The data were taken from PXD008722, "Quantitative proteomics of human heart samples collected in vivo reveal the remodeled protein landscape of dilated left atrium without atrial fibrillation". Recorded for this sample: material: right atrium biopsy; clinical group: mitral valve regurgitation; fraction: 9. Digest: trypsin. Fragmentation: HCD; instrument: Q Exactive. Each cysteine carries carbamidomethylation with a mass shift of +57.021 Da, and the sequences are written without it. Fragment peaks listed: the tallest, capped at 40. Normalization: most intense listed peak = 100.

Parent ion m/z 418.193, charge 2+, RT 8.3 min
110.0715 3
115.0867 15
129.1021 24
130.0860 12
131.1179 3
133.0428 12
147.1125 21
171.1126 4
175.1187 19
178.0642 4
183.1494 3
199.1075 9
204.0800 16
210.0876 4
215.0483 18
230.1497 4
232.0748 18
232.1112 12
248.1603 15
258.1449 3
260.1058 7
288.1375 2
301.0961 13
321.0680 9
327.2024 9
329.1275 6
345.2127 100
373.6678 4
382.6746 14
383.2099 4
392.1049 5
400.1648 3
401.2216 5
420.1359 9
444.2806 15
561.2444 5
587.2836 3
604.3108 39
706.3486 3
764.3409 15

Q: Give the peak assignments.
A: 147.1125 = y1 +K | 248.1603 = y2 +T | 345.2127 = y3 +P | 444.2806 = y4 +V | 604.3108 = y5 +C | 764.3409 = y6 +C | 382.6746 = y6^2+ | 232.0748 = b2 +AC | 392.1049 = b3 +C | 129.1021 = y1-H2O | 130.0860 = y1-NH3 | 230.1497 = y2-H2O | 327.2024 = y3-H2O | 587.2836 = y5-NH3 | 373.6678 = y6-H2O^2+ | 204.0800 = a2 | 171.1126 = int. PT-CO | 199.1075 = int. PT | 232.1112 = int. CV-CO | 260.1058 = int. CV | 321.0680 = int. CC | 420.1359 = int. CCV | 133.0428 = Imm-C(cam)

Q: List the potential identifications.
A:
  ACCVPTK 0.99

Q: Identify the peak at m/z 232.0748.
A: Peak at m/z 232.0748, assigned b2: the first 2 residues (AC), charge 1+.

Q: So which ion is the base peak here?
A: The ion y3 accounts for m/z 345.2127: the last 3 residues (PTK), charge 1+.

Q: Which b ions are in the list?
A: b2 and b3.

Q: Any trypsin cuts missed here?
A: Missed sites: 0.